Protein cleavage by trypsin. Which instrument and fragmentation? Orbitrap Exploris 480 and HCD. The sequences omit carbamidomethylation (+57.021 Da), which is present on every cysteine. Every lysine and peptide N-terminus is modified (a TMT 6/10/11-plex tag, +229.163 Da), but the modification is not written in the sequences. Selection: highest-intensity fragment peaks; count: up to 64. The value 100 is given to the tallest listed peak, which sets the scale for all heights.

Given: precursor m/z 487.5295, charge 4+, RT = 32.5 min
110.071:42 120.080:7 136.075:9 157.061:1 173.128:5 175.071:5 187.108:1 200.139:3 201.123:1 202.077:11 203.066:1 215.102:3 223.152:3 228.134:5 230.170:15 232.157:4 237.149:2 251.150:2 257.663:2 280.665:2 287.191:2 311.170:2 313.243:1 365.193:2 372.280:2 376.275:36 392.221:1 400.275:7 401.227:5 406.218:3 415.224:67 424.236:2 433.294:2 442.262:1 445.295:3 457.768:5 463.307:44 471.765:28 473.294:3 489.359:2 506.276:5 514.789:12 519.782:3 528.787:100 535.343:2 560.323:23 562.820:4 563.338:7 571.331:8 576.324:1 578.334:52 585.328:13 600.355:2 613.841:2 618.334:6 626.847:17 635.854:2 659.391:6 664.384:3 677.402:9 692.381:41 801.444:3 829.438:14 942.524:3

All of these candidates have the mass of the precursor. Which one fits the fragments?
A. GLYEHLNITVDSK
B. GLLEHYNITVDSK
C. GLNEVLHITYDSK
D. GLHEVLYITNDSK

The answer is GLYEHLNITVDSK, option A. For the b and y ions, the match counts are 16 for A, 12 for B, 6 for C and 7 for D.

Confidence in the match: 0.99
Fragment matches:
imm(H) 110.071
imm(Y) 136.075
internal-TV-CO 173.128
internal-DS-CO 175.071
internal-VD-CO 187.108
internal-LN-CO 200.139
internal-TV 201.123
internal-DS 203.066
internal-VD 215.102
y2-H2O^2 223.152
internal-LN 228.134
tag ion 230.170
y2^2 232.157
internal-HL 251.150
y3-H2O^2 280.665
b1 287.191
internal-HLN 365.193
a2 372.280
y1 376.275
b2 400.275
b5-H2O^2 406.218
b5^2 415.224
internal-LNIT 442.262
y2-H2O 445.295
y2 463.307
b6^2 471.765
b7-H2O^2 519.782
b7^2 528.787
a3 535.343
y3-H2O 560.323
b3 563.338
b8-H2O^2 576.324
y3 578.334
b8^2 585.328
b9-H2O^2 626.847
b9^2 635.854
y4-H2O 659.391
a4 664.384
y4 677.402
b4 692.381
a5 801.444
b5 829.438
b6 942.524